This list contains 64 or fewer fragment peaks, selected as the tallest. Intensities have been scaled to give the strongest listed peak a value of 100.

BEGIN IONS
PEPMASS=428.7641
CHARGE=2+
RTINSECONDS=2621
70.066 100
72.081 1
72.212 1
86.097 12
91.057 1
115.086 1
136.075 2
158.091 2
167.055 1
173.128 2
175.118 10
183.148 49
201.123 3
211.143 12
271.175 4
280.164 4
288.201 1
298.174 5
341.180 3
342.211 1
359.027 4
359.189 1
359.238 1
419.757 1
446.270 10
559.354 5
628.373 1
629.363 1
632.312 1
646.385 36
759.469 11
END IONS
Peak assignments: y1 (175.118), y2 (288.201), y3 (359.238), y4 (446.270), y5 (559.354), y6 (646.385), y7 (759.469), b2 (211.143), b3 (298.174), y1-NH3 (158.091), y2-NH3 (271.175), y3-NH3 (342.211), y6-H2O (628.373), y6-NH3 (629.363), b3-H2O (280.164), a2 (183.148), p-H2O^2+ (419.757), LS-CO internal (173.128), LS internal (201.123), SISA internal (359.189), Imm-P (70.066), Imm-L/I (86.097)
Assignment: PLSISALR - 99%
Chemical formula: C38H69N11O11
Calculated mass: 855.5178 Da
Matched intensity: 94%
Neutral mass: 855.514 Da
Order not shown by the fragments: none

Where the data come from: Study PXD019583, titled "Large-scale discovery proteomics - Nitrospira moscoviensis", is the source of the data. The sample analysed here came from Nitrospira moscoviensis. Conditions of this sample: run type: fraction series; strain: M-1; genome: NZ_CP011801.1; material: cells; medium: NOB mineral salts medium with nitrite; setting: membrane bioreactor, steady state; extract: soluble protein fraction, high pH reversed-phase fractionated; fraction: high pH fraction 8. The enzyme used for digestion was trypsin. Instrument: Q Exactive.